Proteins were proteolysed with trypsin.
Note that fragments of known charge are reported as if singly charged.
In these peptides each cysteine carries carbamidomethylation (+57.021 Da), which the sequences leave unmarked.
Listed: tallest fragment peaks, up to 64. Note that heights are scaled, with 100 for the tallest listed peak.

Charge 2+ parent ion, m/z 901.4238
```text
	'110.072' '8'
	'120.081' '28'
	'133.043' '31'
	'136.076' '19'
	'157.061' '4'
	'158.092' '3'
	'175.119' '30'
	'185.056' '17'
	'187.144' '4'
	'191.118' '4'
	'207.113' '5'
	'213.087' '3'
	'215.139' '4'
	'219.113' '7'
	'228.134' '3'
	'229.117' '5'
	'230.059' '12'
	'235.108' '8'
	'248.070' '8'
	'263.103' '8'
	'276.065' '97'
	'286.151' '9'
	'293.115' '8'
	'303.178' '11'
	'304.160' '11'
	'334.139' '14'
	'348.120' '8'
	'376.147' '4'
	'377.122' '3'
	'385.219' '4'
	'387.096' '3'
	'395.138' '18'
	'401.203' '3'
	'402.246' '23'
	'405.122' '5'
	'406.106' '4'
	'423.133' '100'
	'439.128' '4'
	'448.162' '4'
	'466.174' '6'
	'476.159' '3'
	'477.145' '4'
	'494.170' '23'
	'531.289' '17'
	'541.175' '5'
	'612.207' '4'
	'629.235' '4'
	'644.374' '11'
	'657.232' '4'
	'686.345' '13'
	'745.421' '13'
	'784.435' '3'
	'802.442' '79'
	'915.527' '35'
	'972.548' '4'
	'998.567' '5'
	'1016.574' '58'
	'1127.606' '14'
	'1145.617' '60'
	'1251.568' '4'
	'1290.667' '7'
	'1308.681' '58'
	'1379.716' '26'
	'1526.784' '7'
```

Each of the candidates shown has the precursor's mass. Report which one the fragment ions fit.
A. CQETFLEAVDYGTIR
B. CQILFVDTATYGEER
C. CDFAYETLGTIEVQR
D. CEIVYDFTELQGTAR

Chosen: C (CDFAYETLGTIEVQR).

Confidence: 99%
Interpreted peaks:
F immonium	120.081
a1	133.043
Y immonium	136.076
y1-NH3	158.092
y1	175.119
int. TL-CO	187.144
int. FA-CO	191.118
int. AY-CO	207.113
int. TL	215.139
int. FA	219.113
int. VQ	228.134
int. EV	229.117
int. AY	235.108
a2	248.070
int. DF	263.103
b2	276.065
y2-NH3	286.151
int. YE	293.115
y2	303.178
int. DFA	334.139
y3-NH3	385.219
a3	395.138
int. ETLG	401.203
y3	402.246
b3-H2O	405.122
b3	423.133
a4	466.174
b4-H2O	476.159
b4	494.170
y4	531.289
a5	629.235
y5	644.374
b5	657.232
y6	745.421
y7-H2O	784.435
y7	802.442
y8	915.527
y9-H2O	998.567
y9	1016.574
y10-H2O	1127.606
y10	1145.617
y11-H2O	1290.667
y11	1308.681
y12	1379.716
y13	1526.784